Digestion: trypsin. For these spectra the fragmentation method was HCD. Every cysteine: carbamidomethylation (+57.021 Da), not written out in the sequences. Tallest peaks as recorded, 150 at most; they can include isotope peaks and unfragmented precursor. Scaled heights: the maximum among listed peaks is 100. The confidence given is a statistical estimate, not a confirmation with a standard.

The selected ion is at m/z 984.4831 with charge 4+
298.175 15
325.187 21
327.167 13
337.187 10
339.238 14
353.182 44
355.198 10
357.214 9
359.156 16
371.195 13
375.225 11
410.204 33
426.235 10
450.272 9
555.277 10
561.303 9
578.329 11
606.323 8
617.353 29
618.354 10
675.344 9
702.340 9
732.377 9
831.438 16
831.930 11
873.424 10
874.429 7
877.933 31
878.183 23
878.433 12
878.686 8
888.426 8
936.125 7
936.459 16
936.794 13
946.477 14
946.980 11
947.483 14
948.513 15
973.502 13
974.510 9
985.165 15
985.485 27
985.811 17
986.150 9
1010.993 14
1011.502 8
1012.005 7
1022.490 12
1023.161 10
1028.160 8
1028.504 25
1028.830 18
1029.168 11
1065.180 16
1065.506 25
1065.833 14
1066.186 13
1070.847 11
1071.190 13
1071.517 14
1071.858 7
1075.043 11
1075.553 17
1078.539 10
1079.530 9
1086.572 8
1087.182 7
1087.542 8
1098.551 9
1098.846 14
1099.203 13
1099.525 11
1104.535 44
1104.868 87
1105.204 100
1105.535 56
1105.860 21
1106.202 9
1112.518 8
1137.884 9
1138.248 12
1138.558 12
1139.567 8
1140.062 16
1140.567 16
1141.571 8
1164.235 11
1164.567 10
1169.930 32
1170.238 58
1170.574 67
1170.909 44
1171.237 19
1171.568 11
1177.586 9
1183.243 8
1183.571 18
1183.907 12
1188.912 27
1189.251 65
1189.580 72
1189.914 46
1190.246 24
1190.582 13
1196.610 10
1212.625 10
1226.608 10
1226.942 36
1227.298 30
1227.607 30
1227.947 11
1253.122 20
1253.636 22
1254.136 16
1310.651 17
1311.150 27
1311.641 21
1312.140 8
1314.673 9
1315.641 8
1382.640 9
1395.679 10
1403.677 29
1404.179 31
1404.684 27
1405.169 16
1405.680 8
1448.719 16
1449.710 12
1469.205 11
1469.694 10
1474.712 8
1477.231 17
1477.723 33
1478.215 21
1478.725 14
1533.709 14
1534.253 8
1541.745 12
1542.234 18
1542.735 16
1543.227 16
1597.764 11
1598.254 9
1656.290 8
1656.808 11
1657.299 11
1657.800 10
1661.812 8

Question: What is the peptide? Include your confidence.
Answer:
1) EQLGPVTQEFWDNLEKETEGLRQEMSKDLEEVK (confidence 0.99)

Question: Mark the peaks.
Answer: 1105.204 -> y27^3 13C2, 1104.868 -> y27^3 13C, 1189.580 -> y30^3 13C2, 1189.251 -> y30^3 13C, 1105.535 -> y27^3 13C3, 1189.914 -> y30^3 13C3, 1104.535 -> y27^3, 353.182 -> b3-H2O, 1226.942 -> y31^3 13C, 1477.723 -> y24^2 13C, 410.204 -> b4-H2O, 1404.179 -> y23^2 13C, 1403.677 -> y23^2, 617.353 -> y5, 1404.684 -> y23^2 13C2, 1311.150 -> y22^2 13C, 1188.912 -> y30^3, 1311.641 -> y22^2 13C2, 1478.215 -> y24^2 13C2, 1253.122 -> y21^2, 1542.234 -> y25^2 13C, 1477.231 -> y24^2, 1075.553 -> y18^2 13C, 1310.651 -> y22^2, 1542.735 -> y25^2 13C2, 359.156 -> int TQE, 831.438 -> y14^2, 936.459 -> y23^3 13C, 1543.227 -> y25^2 13C3, 298.175 -> int PVT, 946.477 -> y16^2, 1010.993 -> y17^2, 1478.725 -> y24^2 13C3, 1071.517 -> y26^3 13C2, 947.483 -> y16^2 13C2, 1071.190 -> y26^3 13C, 371.195 -> b3, 936.794 -> y23^3 13C2, 1022.490 -> b17^2, 1541.745 -> y25^2, 375.225 -> y3, 946.980 -> y16^2 13C, 1070.847 -> y26^3, 1075.043 -> y18^2, 1226.608 -> y31^3, 1078.539 -> y9, 555.277 -> int PVTQE, 355.198 -> int GPVT, 426.235 -> int PVTQ, 618.354 -> y5 13C, 732.377 -> y6, 357.214 -> y3-H2O, 1011.502 -> y17^2 13C, 1312.140 -> y22^2 13C3, 1315.641 -> b11, 1028.160 -> y25^3, 606.323 -> b6-H2O, 1112.518 -> b10-NH3, 1656.290 -> y27^2, 1474.712 -> y12-NH3, 1012.005 -> y17^2 13C2, 936.125 -> y23^3, 1071.858 -> y26^3 13C3